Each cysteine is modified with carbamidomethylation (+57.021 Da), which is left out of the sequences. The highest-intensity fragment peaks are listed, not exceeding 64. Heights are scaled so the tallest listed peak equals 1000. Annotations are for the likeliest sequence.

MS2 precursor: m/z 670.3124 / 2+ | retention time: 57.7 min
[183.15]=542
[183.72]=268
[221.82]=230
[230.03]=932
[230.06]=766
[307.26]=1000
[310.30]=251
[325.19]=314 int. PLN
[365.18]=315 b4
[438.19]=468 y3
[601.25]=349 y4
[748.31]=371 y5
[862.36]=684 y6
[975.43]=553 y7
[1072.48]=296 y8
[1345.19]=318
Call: [Gln->pyro-Glu]-QGVPLNFYCMK [99%]
Modified residues: cyclisation to pyroglutamate on the N-terminus; Calculated mass: 1338.6101 Da; Share of listed intensity explained: 44%; Bonds covered: 6 of 10

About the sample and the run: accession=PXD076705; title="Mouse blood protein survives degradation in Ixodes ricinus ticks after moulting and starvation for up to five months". Organism of origin: Ixodes ricinus. Protein cleavage by trypsin. Fragmentation was carried out by HCD, with Q Exactive HF as the instrument.